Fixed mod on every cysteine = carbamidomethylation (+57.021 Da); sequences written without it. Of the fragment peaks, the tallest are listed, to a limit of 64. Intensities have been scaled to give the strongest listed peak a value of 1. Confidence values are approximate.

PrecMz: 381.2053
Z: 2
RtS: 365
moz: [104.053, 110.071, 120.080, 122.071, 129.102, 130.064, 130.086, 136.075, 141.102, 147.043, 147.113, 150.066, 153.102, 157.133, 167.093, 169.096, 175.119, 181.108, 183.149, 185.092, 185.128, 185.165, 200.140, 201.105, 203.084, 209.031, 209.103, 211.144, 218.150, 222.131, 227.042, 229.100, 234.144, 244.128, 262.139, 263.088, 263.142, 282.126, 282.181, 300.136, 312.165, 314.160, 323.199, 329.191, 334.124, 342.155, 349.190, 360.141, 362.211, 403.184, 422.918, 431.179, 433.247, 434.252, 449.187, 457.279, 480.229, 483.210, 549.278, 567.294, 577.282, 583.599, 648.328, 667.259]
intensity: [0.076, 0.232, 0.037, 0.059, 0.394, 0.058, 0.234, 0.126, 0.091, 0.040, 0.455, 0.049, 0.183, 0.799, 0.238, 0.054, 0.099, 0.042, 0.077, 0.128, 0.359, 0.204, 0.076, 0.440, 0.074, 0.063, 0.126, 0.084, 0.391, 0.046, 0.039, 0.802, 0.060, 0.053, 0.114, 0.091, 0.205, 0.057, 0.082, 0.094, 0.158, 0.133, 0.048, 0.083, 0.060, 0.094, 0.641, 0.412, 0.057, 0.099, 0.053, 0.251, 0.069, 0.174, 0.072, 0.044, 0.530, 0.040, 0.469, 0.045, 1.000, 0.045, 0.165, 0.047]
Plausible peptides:
  IAPMMAK, 99%
Mods: none
Elemental formula: C33H60N8O8S2
Calculated monoisotopic mass: 760.3976 Da
Mass error: -2.0 ppm
Bond coverage: 5 of 6
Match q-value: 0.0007
Fragment annotation: 577.282 is y5 | 229.100 is internal-PM | 157.133 is a2 | 349.190 is y3 | 480.229 is y4 | 147.113 is y1 | 201.105 is internal-PM-28 | 360.141 is internal-PMM | 129.102 is y1-18 | 218.150 is y2 | 185.128 is b2 | 431.179 is internal-APMM | 130.086 is y1-17 | 300.136 is internal-APM | 141.102 is internal-AP-28 | 263.088 is internal-MM | 282.181 is b3 | 200.140 is y2-18 | 104.053 is M immonium | 203.084 is internal-MA | 334.124 is internal-MMA | 169.096 is internal-AP

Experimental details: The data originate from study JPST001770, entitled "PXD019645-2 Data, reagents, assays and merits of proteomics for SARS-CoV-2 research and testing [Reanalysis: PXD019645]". Digestion of the proteins employed trypsin. Data acquired on Orbitrap Fusion Lumos.